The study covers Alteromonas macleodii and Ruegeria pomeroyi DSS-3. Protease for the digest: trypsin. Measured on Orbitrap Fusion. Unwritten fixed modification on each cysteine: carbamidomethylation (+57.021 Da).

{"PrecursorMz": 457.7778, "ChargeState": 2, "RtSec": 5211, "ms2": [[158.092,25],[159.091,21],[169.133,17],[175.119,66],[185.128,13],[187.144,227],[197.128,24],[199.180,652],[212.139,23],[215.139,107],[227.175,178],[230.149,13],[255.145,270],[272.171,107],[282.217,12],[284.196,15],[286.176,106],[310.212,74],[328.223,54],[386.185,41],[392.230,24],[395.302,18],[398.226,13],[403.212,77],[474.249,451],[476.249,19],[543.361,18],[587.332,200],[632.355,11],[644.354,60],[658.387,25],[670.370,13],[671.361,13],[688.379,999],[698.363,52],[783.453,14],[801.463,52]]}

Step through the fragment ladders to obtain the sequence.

In neutral form, the 2+ precursor at m/z 457.7778 has a mass of 913.541 Da.

The y ions, taken from the C-terminus, build up from water plus a proton (19.018):
y1 175.119: +156.101 = R
y2 272.171: +97.052 = P
y3 403.212: +131.041 = M
y4 474.249: +71.037 = A
y5 587.332: +113.083 = L/I
y6 688.379: +101.047 = T
y7 801.463: +113.084 = L/I
Subtracting the last y ion from MH+: 113.09 = L/I

The b ladder begins at 1.007 (a proton) and is read from the N-terminus:
b2 227.175: +226.168 = perhaps L/I + L/I
b3 328.223: +101.048 = T

The peptide LITIAMPR is the match, with a theoretical mass of 913.542 Da. The ladders do not distinguish L from I.

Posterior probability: 99%
Annotation:
y1+	175.119
y2+	272.171
y3+	403.212
y4+	474.249
y5+	587.332
y6+	688.379
y7+	801.463
b2+	227.175
b3+	328.223
y1-NH3+	158.092
y2-NH3+	255.145
y3-NH3+	386.185
y6-H2O+	670.370
y7-H2O+	783.453
y7-H2O++	392.230
b3-H2O+	310.212
a2+	199.180
int. IA	185.128
int. IT-CO	187.144
int. IT-H2O	197.128
int. IT	215.139
int. TIA	286.176